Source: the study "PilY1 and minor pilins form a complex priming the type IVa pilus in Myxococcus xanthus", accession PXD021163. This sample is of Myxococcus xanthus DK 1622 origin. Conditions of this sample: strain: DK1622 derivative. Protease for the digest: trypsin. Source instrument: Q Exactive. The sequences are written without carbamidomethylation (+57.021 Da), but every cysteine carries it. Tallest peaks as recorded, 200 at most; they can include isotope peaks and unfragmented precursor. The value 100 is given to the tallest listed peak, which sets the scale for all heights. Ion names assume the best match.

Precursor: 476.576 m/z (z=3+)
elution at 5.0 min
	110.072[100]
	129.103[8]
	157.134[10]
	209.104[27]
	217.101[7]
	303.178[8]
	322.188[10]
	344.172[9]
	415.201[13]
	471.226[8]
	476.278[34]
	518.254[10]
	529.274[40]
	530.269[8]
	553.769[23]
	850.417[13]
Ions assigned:
303.178,y2
529.274,y4
850.417,y7
518.254,y10^2
553.769,y11^2
415.201,y12^3
322.188,b3
157.134,a2
209.104,int AH
110.072,imm(H)
Peptide: IAHAGGAPSHPEQR
Chance of being right: 0.90
Modified residues: none
Molecular formula: C60H94N22O19
Share of listed intensity explained: 77%
Bonds covered: 6 of 13
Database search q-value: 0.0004
Protein's organism: Myxococcus xanthus
Observed mass: 1426.706 Da
Order not fixed by the main ion series: I1-A2, G5-A7, P8-H10, P11-E12, Q13-R14